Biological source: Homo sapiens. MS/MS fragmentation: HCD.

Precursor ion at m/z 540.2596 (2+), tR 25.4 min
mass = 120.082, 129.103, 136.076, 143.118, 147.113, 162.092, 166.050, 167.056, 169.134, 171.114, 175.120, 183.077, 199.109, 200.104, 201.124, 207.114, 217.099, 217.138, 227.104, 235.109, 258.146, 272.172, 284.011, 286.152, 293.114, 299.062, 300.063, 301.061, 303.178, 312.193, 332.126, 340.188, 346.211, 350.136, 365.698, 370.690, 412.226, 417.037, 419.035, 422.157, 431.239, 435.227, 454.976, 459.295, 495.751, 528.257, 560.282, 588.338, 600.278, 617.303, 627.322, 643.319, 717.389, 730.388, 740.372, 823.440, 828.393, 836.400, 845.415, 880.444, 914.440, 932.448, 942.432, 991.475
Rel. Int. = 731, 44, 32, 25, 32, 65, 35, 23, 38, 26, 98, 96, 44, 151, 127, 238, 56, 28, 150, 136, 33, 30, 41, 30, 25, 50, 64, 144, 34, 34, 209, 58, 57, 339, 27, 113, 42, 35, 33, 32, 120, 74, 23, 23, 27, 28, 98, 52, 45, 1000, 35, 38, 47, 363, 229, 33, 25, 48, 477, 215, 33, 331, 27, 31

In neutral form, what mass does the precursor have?
The value is 1078.505 Da, the product of (m/z − 1.00728) and 2.

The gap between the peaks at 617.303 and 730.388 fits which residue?
The separation is 113.085, consistent with leucine or isoleucine (L/I) at residue mass 113.084.

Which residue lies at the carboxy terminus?
Arginine (R)

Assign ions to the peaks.
y1 +R 175.120, y2 +Q 303.178, y3 +Q 431.239, y4 +E 560.282, y5 +G 617.303, y6 +I 730.388, y6²⁺ 365.698, y7 +D 845.415, y8 +S 932.448, b2 +FS 235.109, b3 +D 350.136, y2-NH3 286.152, y5-NH3 600.278, y7-NH3 828.393, y8-H2O 914.440, b2-H2O 217.099, b3-H2O 332.126, a2 207.114, int(IG-CO) 143.118, int(IG) 171.114, imm F 120.082

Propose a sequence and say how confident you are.
FSDIGEQQR, 0.90

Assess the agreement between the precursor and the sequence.
Calc. m/z 540.2594, error +0.3 ppm.

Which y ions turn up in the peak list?
y1, y2, y3, y4, y5, y6, y7 and y8.

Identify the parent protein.
Terminal nucleotidyltransferase 5A (TENT5A, Q96IP4), residues 326 to 334.